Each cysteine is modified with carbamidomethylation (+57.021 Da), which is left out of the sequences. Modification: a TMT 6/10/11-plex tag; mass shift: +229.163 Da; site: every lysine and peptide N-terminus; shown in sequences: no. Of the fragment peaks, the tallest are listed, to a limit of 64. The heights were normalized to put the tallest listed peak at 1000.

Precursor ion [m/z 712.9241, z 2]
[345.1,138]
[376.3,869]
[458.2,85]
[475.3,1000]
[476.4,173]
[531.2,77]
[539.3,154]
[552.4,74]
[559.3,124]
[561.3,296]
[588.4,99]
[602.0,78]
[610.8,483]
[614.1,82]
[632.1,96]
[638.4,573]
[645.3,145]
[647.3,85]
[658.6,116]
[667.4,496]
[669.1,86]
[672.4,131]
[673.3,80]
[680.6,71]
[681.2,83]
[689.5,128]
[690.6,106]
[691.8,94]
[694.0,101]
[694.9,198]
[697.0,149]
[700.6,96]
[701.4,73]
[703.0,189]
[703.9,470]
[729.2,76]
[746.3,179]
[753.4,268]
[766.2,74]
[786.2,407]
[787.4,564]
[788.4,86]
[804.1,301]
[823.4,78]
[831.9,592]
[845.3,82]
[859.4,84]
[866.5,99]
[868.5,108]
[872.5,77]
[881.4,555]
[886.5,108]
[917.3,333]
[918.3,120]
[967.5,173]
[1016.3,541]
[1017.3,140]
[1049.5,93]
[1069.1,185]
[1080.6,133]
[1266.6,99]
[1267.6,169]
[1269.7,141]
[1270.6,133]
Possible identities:
1. DLTLDVYK [confident, 99%]
Monoisotopic mass: 1423.8328 Da
Explained intensity: 32%
Cleavages seen: 7 of 7
Matched peaks: 376.3 [y1], 539.3 [y2], 638.4 [y3], 753.4 [y4], 866.5 [y5], 967.5 [y6], 1080.6 [y7], 345.1 [b1], 458.2 [b2], 559.3 [b3], 672.4 [b4], 787.4 [b5], 886.5 [b6], 1049.5 [b7], 868.5 [b6-H2O], 531.2 [a3], 703.9 [prec-H2O²⁺], 788.4 [b5 isotope]

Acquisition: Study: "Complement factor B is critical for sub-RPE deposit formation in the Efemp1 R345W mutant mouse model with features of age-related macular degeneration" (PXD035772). organism=Mus musculus. Digestion of the proteins employed trypsin. Run on Orbitrap Fusion Lumos, fragmented with CID. Low-resolution MS/MS; allow 0.5 m/z on fragment masses.